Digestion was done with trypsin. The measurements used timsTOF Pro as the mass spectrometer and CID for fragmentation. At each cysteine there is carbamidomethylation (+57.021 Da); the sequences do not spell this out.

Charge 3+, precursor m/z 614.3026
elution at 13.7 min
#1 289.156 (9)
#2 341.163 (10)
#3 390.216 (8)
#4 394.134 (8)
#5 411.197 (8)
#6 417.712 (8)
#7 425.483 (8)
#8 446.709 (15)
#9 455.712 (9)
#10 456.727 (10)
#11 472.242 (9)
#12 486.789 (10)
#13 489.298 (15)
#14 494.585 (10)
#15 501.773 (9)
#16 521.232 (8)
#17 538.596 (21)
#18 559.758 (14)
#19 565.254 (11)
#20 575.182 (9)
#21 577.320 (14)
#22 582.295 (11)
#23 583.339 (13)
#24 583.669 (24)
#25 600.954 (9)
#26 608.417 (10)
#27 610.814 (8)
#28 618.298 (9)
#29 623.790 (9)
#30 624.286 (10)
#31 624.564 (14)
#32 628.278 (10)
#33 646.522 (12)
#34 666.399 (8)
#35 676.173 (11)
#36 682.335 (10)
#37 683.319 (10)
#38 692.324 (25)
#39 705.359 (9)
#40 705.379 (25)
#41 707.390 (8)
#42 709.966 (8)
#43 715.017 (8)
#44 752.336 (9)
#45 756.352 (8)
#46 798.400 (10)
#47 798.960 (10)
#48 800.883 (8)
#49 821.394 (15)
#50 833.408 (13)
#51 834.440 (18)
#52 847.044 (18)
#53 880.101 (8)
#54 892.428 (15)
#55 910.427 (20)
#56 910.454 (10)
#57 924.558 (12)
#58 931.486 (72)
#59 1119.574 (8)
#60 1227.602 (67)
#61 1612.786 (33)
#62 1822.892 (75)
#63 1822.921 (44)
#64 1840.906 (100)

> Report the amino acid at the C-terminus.
R, arginine.

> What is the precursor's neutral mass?
Using (m/z − 1.00728) × 3, the mass is 1839.886 Da.

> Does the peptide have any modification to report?
Negative.

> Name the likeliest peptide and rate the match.
EVTKHEDAPESEWKR
Estimated confidence: very high

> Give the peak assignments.
| m/z | ion |
|---|---|
| 289.156 | b5-H2O 2+ |
| 411.197 | b7-H2O 2+ |
| 417.712 | y6 2+ |
| 446.709 | b8-H2O 2+ |
| 455.712 | b8 2+ |
| 489.298 | y3 |
| 559.758 | b10-H2O 2+ |
| 577.320 | b5-H2O |
| 623.790 | y10 2+ |
| 624.286 | y10 2+ iso1 |
| 683.319 | y11-H2O 2+ |
| 692.324 | y11 2+ |
| 705.359 | y5 |
| 756.352 | y12 2+ |
| 821.394 | b7-H2O |
| 892.428 | b8-H2O |
| 910.427 | b8 |
| 1612.786 | y13 |

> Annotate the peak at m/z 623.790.
m/z 623.790 = y10 2+; the last 10 residues (EDAPESEWKR), charge 2+.